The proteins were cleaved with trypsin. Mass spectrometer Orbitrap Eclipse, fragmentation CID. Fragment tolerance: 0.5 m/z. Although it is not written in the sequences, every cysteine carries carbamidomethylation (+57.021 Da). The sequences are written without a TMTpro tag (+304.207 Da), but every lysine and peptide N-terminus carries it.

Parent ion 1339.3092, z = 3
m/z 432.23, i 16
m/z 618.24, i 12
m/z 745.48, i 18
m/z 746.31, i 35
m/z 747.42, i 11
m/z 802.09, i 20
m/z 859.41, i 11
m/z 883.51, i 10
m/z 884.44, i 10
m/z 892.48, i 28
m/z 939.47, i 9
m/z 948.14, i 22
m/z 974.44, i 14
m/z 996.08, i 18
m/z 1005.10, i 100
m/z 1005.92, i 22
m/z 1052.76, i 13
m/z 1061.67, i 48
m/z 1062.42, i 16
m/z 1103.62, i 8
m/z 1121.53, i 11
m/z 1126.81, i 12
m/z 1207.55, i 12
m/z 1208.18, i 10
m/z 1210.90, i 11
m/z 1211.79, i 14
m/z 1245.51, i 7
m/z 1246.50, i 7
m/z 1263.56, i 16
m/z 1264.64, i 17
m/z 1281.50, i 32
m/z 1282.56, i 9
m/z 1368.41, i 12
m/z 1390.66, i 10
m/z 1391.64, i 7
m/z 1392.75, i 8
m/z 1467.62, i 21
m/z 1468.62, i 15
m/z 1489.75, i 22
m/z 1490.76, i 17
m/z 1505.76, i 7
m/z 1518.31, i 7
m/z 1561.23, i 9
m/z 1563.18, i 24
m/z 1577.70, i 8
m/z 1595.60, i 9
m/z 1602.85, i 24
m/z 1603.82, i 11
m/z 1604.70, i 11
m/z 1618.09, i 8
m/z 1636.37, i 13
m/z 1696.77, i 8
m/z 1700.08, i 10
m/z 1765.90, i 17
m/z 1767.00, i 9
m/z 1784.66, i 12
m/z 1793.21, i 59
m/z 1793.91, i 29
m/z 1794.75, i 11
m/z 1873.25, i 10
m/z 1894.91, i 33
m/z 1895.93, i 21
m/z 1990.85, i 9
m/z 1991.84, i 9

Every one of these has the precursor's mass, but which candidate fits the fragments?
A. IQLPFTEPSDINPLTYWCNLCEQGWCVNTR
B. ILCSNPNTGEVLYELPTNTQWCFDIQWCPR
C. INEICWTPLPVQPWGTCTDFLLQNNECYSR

B, which is ILCSNPNTGEVLYELPTNTQWCFDIQWCPR.

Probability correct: 99%
Interpreted peaks:
- 432.23: y_3+ +CPR
- 618.24: y_4+ +W
- 746.31: y_5+ +Q
- 859.41: y_6+ +I
- 974.44: y_7+ +D
- 1121.53: y_8+ +F
- 1281.50: y_9+ +C
- 1467.62: y_10+ +W
- 1595.60: y_11+ +Q
- 1696.77: y_12+ +T
- 1005.10: y_15++ +PTN
- 1061.67: y_16++ +L
- 1207.55: y_18++ +YE
- 1563.18: y_25++
- 892.48: b_5+
- 1390.66: b_10+
- 1489.75: b_11+ +V
- 745.48: b_11++
- 1602.85: b_12+ +L
- 802.09: b_12++
- 1765.90: b_13+ +Y
- 883.51: b_13++
- 1894.91: b_14+ +E
- 948.14: b_14++
- 1368.41: b_21++
- 1700.08: b_26++
- 1793.21: b_27++ +W
- 1873.25: b_28++ +C
- 1263.56: y_9-H2O+
- 1577.70: y_11-H2O+
- 1990.85: y_15-H2O+
- 747.42: y_5+ M+1
- 1282.56: y_9+ M+1
- 1391.64: b_10+ M+1
- 1468.62: y_10+ M+1
- 1490.76: b_11+ M+1
- 1603.82: b_12+ M+1
- 1767.00: b_13+ M+1
- 1895.93: b_14+ M+1
- 1991.84: y_15-H2O+ M+1